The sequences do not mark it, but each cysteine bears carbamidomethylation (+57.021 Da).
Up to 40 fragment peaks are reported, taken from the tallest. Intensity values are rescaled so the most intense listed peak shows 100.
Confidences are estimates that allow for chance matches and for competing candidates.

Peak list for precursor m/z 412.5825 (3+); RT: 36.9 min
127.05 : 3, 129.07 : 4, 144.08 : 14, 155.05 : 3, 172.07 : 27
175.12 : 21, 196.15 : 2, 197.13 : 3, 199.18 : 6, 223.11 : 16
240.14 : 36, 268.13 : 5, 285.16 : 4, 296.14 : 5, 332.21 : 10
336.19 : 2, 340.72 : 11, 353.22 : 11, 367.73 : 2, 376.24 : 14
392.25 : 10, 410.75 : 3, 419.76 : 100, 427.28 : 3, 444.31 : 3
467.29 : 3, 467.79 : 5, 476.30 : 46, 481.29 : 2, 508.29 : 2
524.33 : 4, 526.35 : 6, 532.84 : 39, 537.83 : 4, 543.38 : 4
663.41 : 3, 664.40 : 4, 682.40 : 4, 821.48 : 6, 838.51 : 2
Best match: [Carbamyl]-QLISAHVLRR (fairly confident)
Modifications: carbamylation on the N-terminus | Molecular formula: C53H94N20O14 | Calculated mass: 1234.7258 Da | Precursor mass error: -0.1 ppm | Intensity explained: 75% | Observed mass: 1234.726 Da
Peak assignments:
a1: 144.08
b1: 172.07
y1: 175.12
b2-NH3: 268.13
b2: 285.16
internal SAH: 296.14
y5-NH3^2: 332.21
y5^2: 340.72
y6-NH3^2: 367.73
y6^2: 376.24
y7-H2O^2: 410.75
y7^2: 419.76
y3-NH3: 427.28
y3: 444.31
y8-H2O^2: 467.29
y8-NH3^2: 467.79
y8^2: 476.30
y9-NH3^2: 524.33
y4-NH3: 526.35
y9^2: 532.84
y4: 543.38
y5-NH3: 663.41
y7-NH3: 821.48
y7: 838.51

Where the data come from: Cleavage enzyme: trypsin. Fragmentation was carried out by HCD, with Orbitrap Exploris 480 as the instrument.